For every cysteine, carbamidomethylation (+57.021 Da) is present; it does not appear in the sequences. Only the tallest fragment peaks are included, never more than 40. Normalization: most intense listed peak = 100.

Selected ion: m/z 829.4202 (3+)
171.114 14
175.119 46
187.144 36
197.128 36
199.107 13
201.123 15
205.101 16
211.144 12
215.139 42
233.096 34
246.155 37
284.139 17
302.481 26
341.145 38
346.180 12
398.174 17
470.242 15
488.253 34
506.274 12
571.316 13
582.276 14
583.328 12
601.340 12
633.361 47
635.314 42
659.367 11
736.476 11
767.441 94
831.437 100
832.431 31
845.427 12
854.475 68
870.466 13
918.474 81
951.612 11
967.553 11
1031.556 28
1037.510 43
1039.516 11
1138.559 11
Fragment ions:
175.119 → y1 +R
506.274 → y4 +ALM(+15.99)
635.314 → y5 +E
831.437 → y7 +PV
918.474 → y8 +S
1031.556 → y9 +L
233.096 → b2 +TM
346.180 → b3 +L
488.253 → b5 +AA
601.340 → b6 +L
571.316 → y5-CH4SO
767.441 → y7-CH4SO
854.475 → y8-CH4SO
967.553 → y9-CH4SO
470.242 → b5-H2O
583.328 → b6-H2O
205.101 → a2
341.145 → int PGAD
Hits:
1) TMLAALGLDTPGADGALSPVEALM(+15.99)R, very likely, 90%
Modifications: oxidation on M24; Formula: C106H180N28O36S2; Theoretical neutral mass: 2485.2556 Da; Precursor mass error: -6.8 ppm; Stretches of unproven order: T1-M2, G7-A16, P19-V20, A22-M24

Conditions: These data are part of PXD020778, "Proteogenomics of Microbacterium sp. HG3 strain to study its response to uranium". Species: Microbacterium sp. Conditions of this sample: strain: HG3. Proteins were proteolysed with trypsin. Measurements were performed with Q Exactive HF as the instrument.